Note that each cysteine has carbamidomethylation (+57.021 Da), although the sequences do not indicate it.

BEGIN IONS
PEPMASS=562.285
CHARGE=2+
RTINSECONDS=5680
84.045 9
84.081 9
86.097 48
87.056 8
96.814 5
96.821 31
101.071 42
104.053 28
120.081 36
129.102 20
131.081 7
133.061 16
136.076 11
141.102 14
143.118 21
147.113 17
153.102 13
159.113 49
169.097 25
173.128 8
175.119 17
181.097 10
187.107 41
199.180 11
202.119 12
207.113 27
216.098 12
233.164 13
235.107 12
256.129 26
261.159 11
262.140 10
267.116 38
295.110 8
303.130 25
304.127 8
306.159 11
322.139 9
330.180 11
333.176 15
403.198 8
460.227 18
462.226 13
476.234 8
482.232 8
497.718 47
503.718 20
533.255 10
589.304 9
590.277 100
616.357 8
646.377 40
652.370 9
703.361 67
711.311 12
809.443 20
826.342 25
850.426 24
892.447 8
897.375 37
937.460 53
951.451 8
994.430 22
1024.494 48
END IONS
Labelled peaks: {"147.113": "y1 +K", "262.140": "y2 +D", "333.176": "y3 +A", "533.255": "y5 +AE", "590.277": "y6 +G", "703.361": "y7 +L", "850.426": "y8 +F", "937.460": "y9 +S", "1024.494": "y10 +S", "187.107": "b2 +VS", "129.102": "y1-H2O", "460.227": "y9-H2O++", "169.097": "b2-H2O", "256.129": "b3-H2O", "403.198": "b4-H2O", "159.113": "a2", "207.113": "internal-SF-CO", "233.164": "internal-FL-CO", "235.107": "internal-SF", "261.159": "internal-FL", "304.127": "internal-SSF-H2O", "322.139": "internal-SSF", "84.045": "Imm-E-H2O", "84.081": "Imm-K-NH3", "86.097": "Imm-L/I", "120.081": "Imm-F"}
Candidate peptides:
1. VSSFLGAEADK | 99%
Formula: C49H78N12O18
Monoisotopic mass: 1122.5557 Da
Share of listed intensity explained: 52%
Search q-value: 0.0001
Observed mass: 1122.555 Da

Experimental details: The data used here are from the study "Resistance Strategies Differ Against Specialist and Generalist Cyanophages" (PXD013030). The sample: organism: Synechococcus; treatment: uninfected. Proteolytic enzyme: trypsin. Precursors were fragmented using HCD; instrument: Q Exactive.